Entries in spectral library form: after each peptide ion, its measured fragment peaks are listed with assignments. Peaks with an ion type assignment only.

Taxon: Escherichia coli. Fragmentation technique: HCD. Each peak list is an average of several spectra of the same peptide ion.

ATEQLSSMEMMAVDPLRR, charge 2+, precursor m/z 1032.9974
175.119, 0.36 y1
201.124, 0.03 int. LS
240.098, 0.03 int. EQ-H2O
242.150, 0.03 int. QL
258.109, 0.05 int. EQ
284.125, 0.03 b3-H2O
367.246, 0.05 int. PLR
430.193, 0.05 b4
523.348, 0.04 y4-H2O
524.332, 0.10 y4-NH3
541.357, 1.00 y4
543.278, 0.04 b5
639.357, 0.04 y5-NH3
809.464, 0.03 y7-NH3
882.434, 0.06 y15(2+)
959.425, 0.03 b9-H2O
977.425, 0.06 b9
1023.994, 0.11 precursor-H2O(2+)
1088.566, 0.03 y9
1108.471, 0.04 b10
1239.510, 0.03 b11
1435.713, 0.03 y12
1505.693, 0.04 y13-NH3
1506.676, 0.03 y13-NH3 M+1
1522.725, 0.03 y13
1524.651, 0.04 b14
1890.869, 0.03 b17
Estimated probability: 99%